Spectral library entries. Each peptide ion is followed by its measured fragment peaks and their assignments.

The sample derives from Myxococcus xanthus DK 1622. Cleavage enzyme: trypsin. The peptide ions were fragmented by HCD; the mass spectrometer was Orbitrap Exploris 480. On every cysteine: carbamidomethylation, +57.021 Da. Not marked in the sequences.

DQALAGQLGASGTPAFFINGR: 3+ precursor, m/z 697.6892
257.126	8	int(AGQ)
258.109	4	?
297.121	4	b3-18
298.103	4	b3-17
313.226	5	?
315.130	52	b3
316.171	4	?
333.194	5	?
339.204	4	?
346.181	9	y3
353.183	3	?
370.208	4	int(LAGQ)
371.194	7	?
386.171	4	?
399.216	6	?
410.205	6	b4-18
411.197	3	?
427.726	3	?
428.218	15	b4
451.751	15	?
452.282	12	?
454.234	6	?
459.268	14	y4
461.251	36	y8^2
462.262	5	?
463.745	3	?
469.135	4	?
470.304	9	?
472.244	8	?
481.243	4	b5-18
482.236	3	?
498.271	5	?
499.256	9	b5
513.160	10	?
515.156	4	?
546.261	7	?
555.392	4	?
557.341	4	?
565.266	3	?
565.369	19	?
567.312	11	?
568.286	3	?
574.798	3	y11-18^2
583.380	10	?
585.323	11	?
589.314	8	y5-17
597.315	3	?
606.337	23	y5
642.388	4	?
659.348	4	y20^3
667.328	4	?
668.316	3	?
672.345	3	?
677.309	4	?
680.412	12	?
681.372	4	?
684.339	7	b7
688.367	4	?
692.360	3	?
695.368	4	y14-18^2
712.348	6	?
718.358	7	?
724.361	3	?
753.404	32	y6
797.421	8	b8
805.446	4	?
819.393	10	?
824.442	16	y7
854.449	6	b9
875.451	7	?
876.441	4	?
902.499	18	?
904.492	4	?
920.457	4	?
921.495	100	y8
925.455	5	?
953.475	5	?
954.504	5	?
961.502	3	?
977.484	6	?
1022.556	5	y9
1040.564	3	?
1047.488	4	?
1061.565	8	y10-18
1064.518	7	?
1079.565	12	y10
1080.585	6	?
1089.523	16	?
1091.539	5	?
1148.591	8	y11-18
1152.586	4	b13-18
1160.606	3	?
1166.594	12	y11
1167.581	13	?
1188.605	8	?
1219.636	3	y12-18
1276.639	9	y13-18
1277.668	7	?
1294.651	9	y13
1407.749	3	y14
Confidence: confident

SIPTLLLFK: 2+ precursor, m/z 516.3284
294.182	13	y2
312.192	6	int(IPT)
328.221	1	int(TLL)
340.260	1	int(LLL)
397.281	3	?
407.266	9	y3
416.271	100	y7^2
425.276	12	int(IPTL)
441.308	1	int(TLLL)
510.366	3	?
520.350	10	y4
538.361	8	int(PTLLL)
572.351	2	?
633.434	16	y5
657.435	2	?
667.416	1	?
685.428	4	int(PTLLLF)
716.470	1	y6-18
734.482	25	y6
744.468	4	?
813.531	2	y7-18
819.353	1	?
831.534	59	y7
Confidence: confident